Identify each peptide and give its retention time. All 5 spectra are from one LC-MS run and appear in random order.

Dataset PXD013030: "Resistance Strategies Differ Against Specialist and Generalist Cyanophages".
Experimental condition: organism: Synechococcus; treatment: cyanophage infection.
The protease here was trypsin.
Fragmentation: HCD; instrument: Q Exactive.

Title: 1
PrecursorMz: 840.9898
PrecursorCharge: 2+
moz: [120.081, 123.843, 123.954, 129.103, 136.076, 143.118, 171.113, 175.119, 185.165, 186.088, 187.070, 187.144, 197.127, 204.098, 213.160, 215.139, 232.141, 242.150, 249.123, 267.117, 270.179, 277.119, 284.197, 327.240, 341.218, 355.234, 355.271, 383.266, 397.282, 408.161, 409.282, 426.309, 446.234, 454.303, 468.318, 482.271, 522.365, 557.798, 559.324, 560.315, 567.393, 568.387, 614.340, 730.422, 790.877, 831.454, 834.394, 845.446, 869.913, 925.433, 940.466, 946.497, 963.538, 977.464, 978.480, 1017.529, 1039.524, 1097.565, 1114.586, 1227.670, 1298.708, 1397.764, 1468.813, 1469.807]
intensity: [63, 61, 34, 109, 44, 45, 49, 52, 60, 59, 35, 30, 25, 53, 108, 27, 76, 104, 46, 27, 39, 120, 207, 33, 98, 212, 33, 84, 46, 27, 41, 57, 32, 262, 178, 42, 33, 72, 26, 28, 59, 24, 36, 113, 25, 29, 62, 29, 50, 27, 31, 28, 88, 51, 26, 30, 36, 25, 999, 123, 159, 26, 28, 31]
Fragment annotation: 143.118 is VA-CO internal, 171.113 is VA internal, 175.119 is y1, 185.165 is a2, 213.160 is b2, 242.150 is LQ internal, 270.179 is VAV internal, 284.197 is b3, 341.218 is VAVA internal, 355.234 is LQL internal, 355.271 is a4, 383.266 is b4, 426.309 is a5, 454.303 is b5, 557.798 is y11^2, 560.315 is y5, 567.393 is b6, 614.340 is y12^2, 730.422 is y7, 845.446 is y8, 946.497 is y9, 1017.529 is y10, 1097.565 is y11-NH3, 1114.586 is y11, 1227.670 is y12, 1298.708 is y13, 1397.764 is y14, 1468.813 is y15, 1469.807 is y15 iso1
First choice: IVAVALPATDGLQLGSR
Reliability: very high
Retention time: 174.2 min

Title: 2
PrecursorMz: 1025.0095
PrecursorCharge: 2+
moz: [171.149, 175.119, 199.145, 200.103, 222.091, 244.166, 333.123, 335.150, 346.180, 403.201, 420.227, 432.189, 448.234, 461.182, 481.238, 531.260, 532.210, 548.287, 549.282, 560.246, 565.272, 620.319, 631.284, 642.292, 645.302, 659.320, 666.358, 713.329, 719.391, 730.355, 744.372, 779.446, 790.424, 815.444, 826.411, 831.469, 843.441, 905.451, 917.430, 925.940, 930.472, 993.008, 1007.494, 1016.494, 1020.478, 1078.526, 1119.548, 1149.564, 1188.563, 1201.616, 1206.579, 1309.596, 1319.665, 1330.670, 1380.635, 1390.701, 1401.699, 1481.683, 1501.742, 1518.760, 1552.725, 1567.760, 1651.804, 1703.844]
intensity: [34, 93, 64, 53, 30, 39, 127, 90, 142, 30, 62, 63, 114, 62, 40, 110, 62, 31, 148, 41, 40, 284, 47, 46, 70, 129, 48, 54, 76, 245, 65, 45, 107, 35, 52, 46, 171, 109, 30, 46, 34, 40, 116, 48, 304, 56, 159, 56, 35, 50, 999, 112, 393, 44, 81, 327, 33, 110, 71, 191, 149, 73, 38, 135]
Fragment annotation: 171.149 is a2, 175.119 is y1, 199.145 is b2, 200.103 is QA internal, 333.123 is M[+15.9949]GQ internal, 335.150 is y2, 346.180 is b3, 403.201 is b4, 432.189 is VM[+15.9949]GQ internal, 448.234 is y3, 461.182 is M[+15.9949]GQQ internal, 531.260 is b5, 549.282 is y4, 620.319 is y5, 642.292 is b6-NH3, 659.320 is b6, 666.358 is b7-CH4SO, 713.329 is b7-NH3, 719.391 is y6, 730.355 is b7, 779.446 is b8-CH4SO, 790.424 is y7, 815.444 is a8, 826.411 is b8-NH3, 843.441 is b8, 905.451 is y8, 917.430 is y17-NH3^2, 925.940 is y17^2, 930.472 is b9, 993.008 is parent-CH4SO^2, 1016.494 is parent-NH3^2, 1020.478 is y9, 1119.548 is y10, 1188.563 is y11-H2O, 1206.579 is y11, 1319.665 is y12, 1390.701 is y13, 1501.742 is y14-NH3, 1518.760 is y14, 1703.844 is y16
First choice: VVM[+15.9949]GQQAISVDDAVATLC[+57.0215]R
Reliability: very high
Retention time: 165.8 min

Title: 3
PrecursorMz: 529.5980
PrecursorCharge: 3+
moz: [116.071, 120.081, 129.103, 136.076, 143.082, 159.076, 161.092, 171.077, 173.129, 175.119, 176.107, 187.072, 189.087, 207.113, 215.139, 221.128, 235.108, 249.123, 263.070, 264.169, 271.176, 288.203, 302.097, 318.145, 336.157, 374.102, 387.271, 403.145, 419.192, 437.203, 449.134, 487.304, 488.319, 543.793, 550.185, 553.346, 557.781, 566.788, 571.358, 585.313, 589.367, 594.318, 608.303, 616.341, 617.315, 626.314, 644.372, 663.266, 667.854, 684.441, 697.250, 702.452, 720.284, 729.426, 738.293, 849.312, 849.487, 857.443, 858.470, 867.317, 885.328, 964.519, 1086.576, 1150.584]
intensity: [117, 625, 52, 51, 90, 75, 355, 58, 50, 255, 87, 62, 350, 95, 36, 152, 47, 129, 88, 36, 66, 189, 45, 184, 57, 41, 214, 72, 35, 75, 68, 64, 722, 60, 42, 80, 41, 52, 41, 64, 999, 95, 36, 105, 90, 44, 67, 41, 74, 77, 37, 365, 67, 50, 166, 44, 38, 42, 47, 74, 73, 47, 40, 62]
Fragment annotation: 120.081 is Imm-F, 159.076 is TG internal, 161.092 is a2, 171.077 is b2-H2O, 175.119 is y1, 187.072 is GE internal, 189.087 is b2, 207.113 is SF-CO internal, 215.139 is LT internal, 221.128 is FT-CO internal, 235.108 is SF internal, 249.123 is FT internal, 263.070 is DM[+15.9949] internal, 271.176 is y2-NH3, 288.203 is y2, 302.097 is GED internal, 318.145 is b3-H2O, 336.157 is b3, 387.271 is y3, 403.145 is TGED internal, 419.192 is b4-H2O, 437.203 is b4, 449.134 is GEDM[+15.9949] internal, 488.319 is y4, 566.788 is y10-H2O^2, 571.358 is y5-H2O, 589.367 is y5, 594.318 is y11-CH4SO^2, 617.315 is y11-H2O^2, 626.314 is y11^2, 684.441 is y6-H2O, 702.452 is y6, 720.284 is b7-H2O, 738.293 is b7, 849.487 is y7, 867.317 is b8-H2O, 885.328 is b8, 964.519 is y8, 1086.576 is y10-CH4SO, 1150.584 is y10
First choice: TSFTGEDM[+15.9949]LTTVLR
Reliability: very high
Retention time: 157.0 min

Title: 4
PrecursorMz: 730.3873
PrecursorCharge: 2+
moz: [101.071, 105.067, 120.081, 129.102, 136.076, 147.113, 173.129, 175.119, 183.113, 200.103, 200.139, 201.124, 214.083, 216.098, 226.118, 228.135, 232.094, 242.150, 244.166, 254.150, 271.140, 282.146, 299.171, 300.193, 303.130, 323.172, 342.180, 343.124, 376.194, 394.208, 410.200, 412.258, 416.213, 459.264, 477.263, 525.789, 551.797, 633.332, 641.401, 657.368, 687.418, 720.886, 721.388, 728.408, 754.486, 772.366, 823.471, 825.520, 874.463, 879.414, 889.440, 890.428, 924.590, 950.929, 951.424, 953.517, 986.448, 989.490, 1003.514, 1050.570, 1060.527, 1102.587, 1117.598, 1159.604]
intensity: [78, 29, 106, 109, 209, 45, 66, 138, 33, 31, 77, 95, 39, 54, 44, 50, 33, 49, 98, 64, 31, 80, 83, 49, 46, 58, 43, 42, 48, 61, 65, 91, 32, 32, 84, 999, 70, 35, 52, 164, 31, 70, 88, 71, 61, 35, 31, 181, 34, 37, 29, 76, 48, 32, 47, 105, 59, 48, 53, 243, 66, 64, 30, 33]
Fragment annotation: 101.071 is Imm-Q, 175.119 is y1, 200.103 is QA internal, 226.118 is QP internal, 242.150 is LQ internal, 254.150 is a3, 282.146 is b3, 299.171 is GLQ internal, 323.172 is QPP internal, 376.194 is y4, 394.208 is PPQA internal, 410.200 is b4, 477.263 is y10^2, 525.789 is y11^2, 657.368 is y7, 721.388 is parent-H2O^2, 728.408 is y8, 953.517 is y10, 1050.570 is y11
First choice: [-17.0265]-QGLQPPQAPALGSGR
Reliability: very high
Retention time: 140.7 min

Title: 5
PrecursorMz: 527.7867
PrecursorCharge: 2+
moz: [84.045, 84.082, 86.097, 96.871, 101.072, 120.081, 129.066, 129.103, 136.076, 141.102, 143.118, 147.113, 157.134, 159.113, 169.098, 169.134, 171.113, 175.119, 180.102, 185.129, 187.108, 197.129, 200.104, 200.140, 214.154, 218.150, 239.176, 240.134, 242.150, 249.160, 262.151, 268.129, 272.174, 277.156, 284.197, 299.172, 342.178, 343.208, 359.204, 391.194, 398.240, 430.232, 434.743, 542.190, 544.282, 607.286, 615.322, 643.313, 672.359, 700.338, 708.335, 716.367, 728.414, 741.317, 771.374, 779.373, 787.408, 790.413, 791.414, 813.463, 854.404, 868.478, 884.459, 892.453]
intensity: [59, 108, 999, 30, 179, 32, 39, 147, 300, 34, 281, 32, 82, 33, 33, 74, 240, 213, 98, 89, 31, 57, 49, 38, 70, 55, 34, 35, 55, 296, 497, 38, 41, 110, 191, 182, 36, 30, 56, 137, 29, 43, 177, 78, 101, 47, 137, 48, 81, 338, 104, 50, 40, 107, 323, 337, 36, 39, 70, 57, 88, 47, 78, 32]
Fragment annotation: 84.045 is Imm-Q-NH3, 86.097 is Imm-L/I, 101.072 is Imm-Q, 143.118 is a2, 171.113 is b2, 175.119 is y1, 242.150 is LAG internal, 272.174 is y2, 284.197 is b3, 343.208 is y3, 643.313 is y6, 700.338 is y7, 771.374 is y8, 884.459 is y9
First choice: GLLAGDGQAPR
Reliability: very high
Probably co-isolated: YLATTEAMR/2 at m/z 528.26, with 277.156 is b2, 607.286 is y5, 708.335 is y6, 779.373 is y7, 892.453 is y8
Retention time: 83.7 min